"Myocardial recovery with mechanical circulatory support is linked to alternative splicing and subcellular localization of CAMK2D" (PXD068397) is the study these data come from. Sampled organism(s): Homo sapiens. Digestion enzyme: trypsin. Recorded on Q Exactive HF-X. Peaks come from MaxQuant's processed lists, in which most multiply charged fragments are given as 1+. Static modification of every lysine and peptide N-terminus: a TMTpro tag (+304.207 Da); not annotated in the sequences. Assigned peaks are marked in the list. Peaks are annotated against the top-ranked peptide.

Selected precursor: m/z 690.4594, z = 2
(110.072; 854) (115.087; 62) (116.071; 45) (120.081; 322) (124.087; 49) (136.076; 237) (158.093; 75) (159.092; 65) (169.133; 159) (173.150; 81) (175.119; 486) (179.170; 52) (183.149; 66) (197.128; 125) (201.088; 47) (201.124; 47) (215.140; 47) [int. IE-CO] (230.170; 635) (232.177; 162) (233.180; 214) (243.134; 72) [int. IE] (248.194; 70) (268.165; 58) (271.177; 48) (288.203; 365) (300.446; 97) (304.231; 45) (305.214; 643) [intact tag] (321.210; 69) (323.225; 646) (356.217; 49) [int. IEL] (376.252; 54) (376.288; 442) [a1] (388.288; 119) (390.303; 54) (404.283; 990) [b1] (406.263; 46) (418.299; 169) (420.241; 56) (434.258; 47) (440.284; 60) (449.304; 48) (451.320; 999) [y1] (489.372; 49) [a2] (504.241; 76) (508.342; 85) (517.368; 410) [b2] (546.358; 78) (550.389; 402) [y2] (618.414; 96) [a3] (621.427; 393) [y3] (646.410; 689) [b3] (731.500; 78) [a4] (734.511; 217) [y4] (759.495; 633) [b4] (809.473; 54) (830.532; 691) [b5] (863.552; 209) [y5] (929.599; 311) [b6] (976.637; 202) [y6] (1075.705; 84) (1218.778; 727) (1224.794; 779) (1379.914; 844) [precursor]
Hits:
  VIELAVK (98%)
Theoretical neutral mass: 1378.9045 Da
Error: -0.2 ppm
Explained intensity: 52%
Cleavages seen: 6 of 6
Protein match: Oxidoreductase NAD-binding domain-containing protein 1 (OXNAD1, Q96HP4)
Protein positions: 125-131
Taxon: Homo sapiens
Precursor neutral mass: 1378.904 Da